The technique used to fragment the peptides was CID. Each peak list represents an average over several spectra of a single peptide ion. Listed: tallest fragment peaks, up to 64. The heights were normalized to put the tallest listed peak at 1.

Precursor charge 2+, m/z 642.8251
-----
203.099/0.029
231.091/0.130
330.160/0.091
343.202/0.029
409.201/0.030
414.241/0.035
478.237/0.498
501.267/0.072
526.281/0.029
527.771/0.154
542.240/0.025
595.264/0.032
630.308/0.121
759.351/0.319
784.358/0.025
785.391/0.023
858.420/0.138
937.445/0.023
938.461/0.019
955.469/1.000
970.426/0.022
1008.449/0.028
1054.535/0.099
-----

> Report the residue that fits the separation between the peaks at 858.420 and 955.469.
Gap: 97.049 | Match: proline (P) | Residue mass: 97.053

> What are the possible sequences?
TEVPVEESAPAR
ID confidence: 0.99

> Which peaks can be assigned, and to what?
{"a2": 203.099, "b2": 231.091, "b3": 330.160, "y3": 343.202, "b4-H2O": 409.201, "y4": 414.241, "y9++": 478.237, "y5": 501.267, "b5": 526.281, "y10++": 527.771, "int. PVEES": 542.240, "y6": 630.308, "y7": 759.351, "b7": 784.358, "y8": 858.420, "y9": 955.469, "y10": 1054.535}

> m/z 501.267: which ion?
The signal at m/z 501.267 corresponds to y5, namely the last 5 residues (SAPAR), charge 1+.

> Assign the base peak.
Peak at m/z 955.469, assigned y9: the last 9 residues (PVEESAPAR), charge 1+.

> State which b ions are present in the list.
b2, b3, b5 and b7.